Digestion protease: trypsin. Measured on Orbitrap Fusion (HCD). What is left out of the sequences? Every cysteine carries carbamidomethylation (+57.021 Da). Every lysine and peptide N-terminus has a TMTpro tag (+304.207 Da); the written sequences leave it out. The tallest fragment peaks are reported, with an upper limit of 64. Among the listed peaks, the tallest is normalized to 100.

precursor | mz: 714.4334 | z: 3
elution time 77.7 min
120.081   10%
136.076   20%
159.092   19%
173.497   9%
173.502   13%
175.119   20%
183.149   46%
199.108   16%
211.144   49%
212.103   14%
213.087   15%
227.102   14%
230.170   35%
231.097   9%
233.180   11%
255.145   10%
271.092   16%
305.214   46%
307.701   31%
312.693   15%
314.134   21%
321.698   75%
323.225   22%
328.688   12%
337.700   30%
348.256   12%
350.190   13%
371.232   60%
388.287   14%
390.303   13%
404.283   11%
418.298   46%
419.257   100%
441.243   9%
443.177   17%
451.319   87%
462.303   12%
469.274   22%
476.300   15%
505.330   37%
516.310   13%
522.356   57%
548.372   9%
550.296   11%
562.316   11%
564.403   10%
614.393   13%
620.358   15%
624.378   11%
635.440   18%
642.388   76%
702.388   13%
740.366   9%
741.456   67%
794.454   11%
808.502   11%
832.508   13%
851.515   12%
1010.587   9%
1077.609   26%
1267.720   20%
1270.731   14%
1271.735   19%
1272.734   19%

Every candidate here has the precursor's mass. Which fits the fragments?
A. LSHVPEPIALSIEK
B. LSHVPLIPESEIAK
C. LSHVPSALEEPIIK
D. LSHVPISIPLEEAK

B, that is, LSHVPLIPESEIAK. The number of matched b and y ions is 7 for A, 12 for B, 8 for C and 9 for D.

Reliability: 99%
Annotation:
451.319	y1
642.388	b3
321.698	b3(2+)
741.456	b4
371.232	b4(2+)
522.356	y2
211.144	internal-PL
183.149	internal-PL-CO
418.298	b1
305.214	intact tag
505.330	b2
1077.609	y7
314.134	internal-PES
635.440	y3
443.177	internal-PESE
199.108	internal-PE-CO
312.693	b3-H2O(2+)
476.300	b6(2+)
227.102	internal-PE
390.303	a1
614.393	a3
851.515	y5
624.378	b3-H2O